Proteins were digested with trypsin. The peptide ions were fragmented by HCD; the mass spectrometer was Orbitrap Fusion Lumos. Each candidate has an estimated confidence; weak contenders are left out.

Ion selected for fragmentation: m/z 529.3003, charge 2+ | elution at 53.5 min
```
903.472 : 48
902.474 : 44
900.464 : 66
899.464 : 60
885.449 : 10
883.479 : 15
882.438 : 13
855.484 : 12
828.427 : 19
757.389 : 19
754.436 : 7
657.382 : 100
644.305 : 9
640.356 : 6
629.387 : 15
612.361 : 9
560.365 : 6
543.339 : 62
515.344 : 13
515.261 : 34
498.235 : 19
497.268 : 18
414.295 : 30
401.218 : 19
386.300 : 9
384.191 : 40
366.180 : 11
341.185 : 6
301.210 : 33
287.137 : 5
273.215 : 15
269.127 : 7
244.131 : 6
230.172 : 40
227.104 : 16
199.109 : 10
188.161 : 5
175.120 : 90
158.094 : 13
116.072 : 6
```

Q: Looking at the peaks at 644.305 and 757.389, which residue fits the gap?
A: Here the gap is 113.084, a match for leucine or isoleucine (L/I) with its residue mass of 113.084.

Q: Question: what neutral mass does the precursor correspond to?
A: Taking the proton mass 1.00728 off the m/z and then multiplying by 2 gives 1056.586 Da.

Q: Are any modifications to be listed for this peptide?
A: Yes, namely a TMT 6/10/11-plex tag on the N-terminus.

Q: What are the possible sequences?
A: [TMT6plex]-ALENPER
Match probability: 0.99
Other contenders: none close

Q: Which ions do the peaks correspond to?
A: 175.120 = y1+, 401.218 = y3+, 515.261 = y4+, 644.305 = y5+, 757.389 = y6+, 301.210 = b1+, 414.295 = b2+, 543.339 = b3+, 657.382 = b4+, 754.436 = b5+, 883.479 = b6+, 158.094 = y1-NH3+, 287.137 = y2-NH3+, 384.191 = y3-NH3+, 498.235 = y4-NH3+, 640.356 = b4-NH3+, 273.215 = a1+, 386.300 = a2+, 515.344 = a3+, 629.387 = a4+, 855.484 = a6+, 199.109 = int PE-CO, 227.104 = int PE, 230.172 = whole tag

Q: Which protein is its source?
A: Phosphoglycerate kinase (pgk, B8FXW2), residues 183 to 189.

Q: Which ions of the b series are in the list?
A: b1, b2, b3, b4, b5 and b6.

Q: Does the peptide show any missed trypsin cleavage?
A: No.

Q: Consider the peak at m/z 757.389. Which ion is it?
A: The m/z 757.389 peak is y6+, meaning the last 6 residues (LENPER), charge 1+.